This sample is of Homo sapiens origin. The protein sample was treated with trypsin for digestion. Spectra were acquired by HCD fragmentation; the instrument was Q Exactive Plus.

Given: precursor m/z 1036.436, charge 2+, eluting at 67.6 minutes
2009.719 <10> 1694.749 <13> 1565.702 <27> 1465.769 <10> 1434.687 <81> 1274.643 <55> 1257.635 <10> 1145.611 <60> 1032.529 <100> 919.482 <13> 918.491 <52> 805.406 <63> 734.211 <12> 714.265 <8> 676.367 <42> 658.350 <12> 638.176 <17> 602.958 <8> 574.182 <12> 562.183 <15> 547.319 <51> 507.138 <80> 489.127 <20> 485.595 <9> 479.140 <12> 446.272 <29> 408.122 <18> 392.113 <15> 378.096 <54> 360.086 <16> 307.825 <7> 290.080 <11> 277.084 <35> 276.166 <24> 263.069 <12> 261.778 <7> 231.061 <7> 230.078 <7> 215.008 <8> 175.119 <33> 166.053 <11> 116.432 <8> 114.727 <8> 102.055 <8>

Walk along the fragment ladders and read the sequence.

The neutral mass calculated from the precursor m/z 1036.436 and charge 2+ is 2070.857 Da.

y series, C-terminal end first, starting from the mass of water plus a proton (19.018):
y1 175.119: +156.101 = R
y2 276.166: +101.047 = T
y4 446.272: +170.106 = tentatively A + V, or G + L/I, order unknown
y5 547.319: +101.047 = T
y6 676.367: +129.048 = E
y7 805.406: +129.039 = E
y8 918.491: +113.085 = L/I
y9 1032.529: +114.038 = N
y10 1145.611: +113.082 = L/I
y11 1274.643: +129.032 = E
y12 1434.687: +160.044 = C(+57.02)
Final y -> MH+: 637.18 = a stretch that the mass alone does not identify

From the N-terminus, the b series, with one proton (1.007) as its origin:
b2 231.061: +230.054 = a gap consistent with D + D
b3 378.096: +147.035 = M(+15.99)
b4 507.138: +129.042 = E
b5 638.176: +131.038 = M

Partial sequence: <230.054>M[Oxidation]EMC[Carbamidomethyl]ELNLEET<170.106>TR. Any L could be I.

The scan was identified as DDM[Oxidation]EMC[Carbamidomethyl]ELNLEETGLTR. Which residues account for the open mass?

230.054: DD, 230.054 by calculation
170.106: GL, 170.106 by calculation
Total: 2070.854 Da calculated, 2070.857 Da from the precursor.

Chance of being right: 99%
Peak assignments: 102.055 -> E immonium, 175.119 -> y1, 231.061 -> b2, 263.069 -> internal DM[Oxidation], 276.166 -> y2, 277.084 -> internal M[Oxidation]E, 290.080 -> internal C[Carbamidomethyl]E, 360.086 -> b3-H2O, 378.096 -> b3, 392.113 -> internal DM[Oxidation]E, 408.122 -> internal M[Oxidation]EM, 446.272 -> y4, 479.140 -> a4, 489.127 -> b4-H2O, 507.138 -> b4, 547.319 -> y5, 574.182 -> b5-CH4SO, 638.176 -> b5, 658.350 -> y6-H2O, 676.367 -> y6, 734.211 -> b6-CH4SO, 805.406 -> y7, 918.491 -> y8, 1032.529 -> y9, 1145.611 -> y10, 1257.635 -> y11-NH3, 1274.643 -> y11, 1434.687 -> y12, 1694.749 -> y14